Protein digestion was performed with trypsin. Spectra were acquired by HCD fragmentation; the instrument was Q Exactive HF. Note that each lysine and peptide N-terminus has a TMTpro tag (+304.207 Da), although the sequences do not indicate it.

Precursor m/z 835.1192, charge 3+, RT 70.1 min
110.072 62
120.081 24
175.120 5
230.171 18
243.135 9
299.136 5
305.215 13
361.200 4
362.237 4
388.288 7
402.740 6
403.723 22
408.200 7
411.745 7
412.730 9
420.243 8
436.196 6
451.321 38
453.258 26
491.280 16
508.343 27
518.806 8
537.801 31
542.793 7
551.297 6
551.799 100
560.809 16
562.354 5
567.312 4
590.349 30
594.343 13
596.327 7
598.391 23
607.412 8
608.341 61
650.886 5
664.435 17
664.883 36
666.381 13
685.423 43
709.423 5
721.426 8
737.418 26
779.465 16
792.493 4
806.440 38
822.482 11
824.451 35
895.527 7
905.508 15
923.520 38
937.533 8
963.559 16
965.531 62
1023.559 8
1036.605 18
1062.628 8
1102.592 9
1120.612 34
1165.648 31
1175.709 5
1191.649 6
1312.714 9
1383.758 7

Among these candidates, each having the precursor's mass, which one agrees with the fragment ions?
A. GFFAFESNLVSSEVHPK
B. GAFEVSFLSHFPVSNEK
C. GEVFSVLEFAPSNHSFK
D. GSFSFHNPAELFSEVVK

C = GEVFSVLEFAPSNHSFK. Counting the matched b and y ions gives 3 for A, 2 for B, 20 for C and 3 for D.

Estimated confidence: fairly high, 90%
Fragment annotation: {"y1+": 451.321, "y2+": 598.391, "y3+": 685.423, "y4+": 822.482, "y4++": 411.745, "y6+": 1023.559, "y7+": 1120.612, "y7++": 560.809, "y8+": 1191.649, "y8++": 596.327, "b1+": 362.237, "b2+": 491.280, "b3+": 590.349, "b4+": 737.418, "b5+": 824.451, "b6+": 923.520, "b7+": 1036.605, "b8+": 1165.648, "b9+": 1312.714, "b10+": 1383.758, "y4-H2O++": 402.740, "y7-H2O+": 1102.592, "y7-H2O++": 551.799, "b5-H2O+": 806.440, "b6-H2O+": 905.508, "a3+": 562.354, "a4+": 709.423, "a6+": 895.527, "int LE": 243.135, "int PSN": 299.136, "int PSNH": 436.196, "imm. H": 110.072, "imm. F": 120.081, "cleaved tag": 305.215}